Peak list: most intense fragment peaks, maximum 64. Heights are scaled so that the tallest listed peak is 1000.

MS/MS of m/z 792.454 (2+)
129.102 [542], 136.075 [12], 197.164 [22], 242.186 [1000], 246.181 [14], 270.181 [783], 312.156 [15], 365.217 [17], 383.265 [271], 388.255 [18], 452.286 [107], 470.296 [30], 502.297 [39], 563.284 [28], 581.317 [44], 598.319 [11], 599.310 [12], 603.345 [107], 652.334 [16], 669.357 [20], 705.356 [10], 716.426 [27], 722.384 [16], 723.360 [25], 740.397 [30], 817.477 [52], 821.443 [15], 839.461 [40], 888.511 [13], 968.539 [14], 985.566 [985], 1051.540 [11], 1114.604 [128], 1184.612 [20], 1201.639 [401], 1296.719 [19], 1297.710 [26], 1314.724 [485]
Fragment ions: 129.102 -> a1; 242.186 -> a2; 246.181 -> y2; 270.181 -> b2; 383.265 -> b3; 388.255 -> y4; 452.286 -> b4-H2O; 470.296 -> b4; 502.297 -> y5; 598.319 -> PATITN internal; 603.345 -> y6; 716.426 -> y7; 817.477 -> y8; 888.511 -> y9; 968.539 -> y10-NH3; 985.566 -> y10; 1114.604 -> y11; 1184.612 -> y12-NH3; 1201.639 -> y12; 1296.719 -> y13-H2O; 1314.724 -> y13
Matches:
* (+57.02)-VILSEPATITNAAVK	55%
* none of these	45%
Observed mass: 1582.893 Da

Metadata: Sample organism: Flavobacterium johnsoniae. The study asks which PorP/SprF-like shuttle proteins recognize Type B C-terminal domains (CTDs) of type IX secretion substrates in Flavobacterium johnsoniae. Strains producing sfGFP fused to various CTDs, or periplasmic sfGFP as a control, were cross-linked and anti-GFP pull-downs were analysed by label-free quantitative proteomics, with three biological replicates each injected three times. Sample conditions: strain: CJ1827 (streptomycin-resistant derivative of ATCC 17061); material: cell lysate; medium: Casitone Yeast Extract (CYE); extract: anti-GFP co-immunoprecipitation after DSSO cross-linking. The proteins underwent trypsin digestion. Source instrument: Q Exactive Plus. The peak lists were processed by MaxQuant, which moves fragments of known charge to their 1+ m/z.